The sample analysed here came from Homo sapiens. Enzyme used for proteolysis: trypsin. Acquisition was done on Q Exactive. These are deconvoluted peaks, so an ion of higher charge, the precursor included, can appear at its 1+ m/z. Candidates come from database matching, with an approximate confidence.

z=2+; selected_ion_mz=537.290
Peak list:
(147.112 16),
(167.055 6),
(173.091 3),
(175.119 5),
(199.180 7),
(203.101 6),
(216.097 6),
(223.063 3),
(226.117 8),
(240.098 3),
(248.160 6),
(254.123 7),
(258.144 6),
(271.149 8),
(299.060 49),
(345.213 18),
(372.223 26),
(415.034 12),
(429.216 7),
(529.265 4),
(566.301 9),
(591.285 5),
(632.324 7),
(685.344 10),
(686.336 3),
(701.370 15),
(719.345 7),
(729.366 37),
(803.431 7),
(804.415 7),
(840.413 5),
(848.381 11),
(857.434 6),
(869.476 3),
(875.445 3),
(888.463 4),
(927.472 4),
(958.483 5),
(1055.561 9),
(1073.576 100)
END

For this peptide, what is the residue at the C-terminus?
That is lysine (K).

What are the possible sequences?
  NRPPTYPTK | high

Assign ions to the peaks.
147.112: y1
248.160: y2
345.213: y3
803.431: y7
271.149: b2
566.301: b5
729.366: b6
927.472: b8
254.123: b2-NH3
701.370: a6
1073.576: parent

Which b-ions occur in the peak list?
b2, b5, b6 and b8.

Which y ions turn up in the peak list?
y1, y2, y3 and y7.

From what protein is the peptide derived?
Eukaryotic translation initiation factor 5 (EIF5, P55010), residues 47 to 55.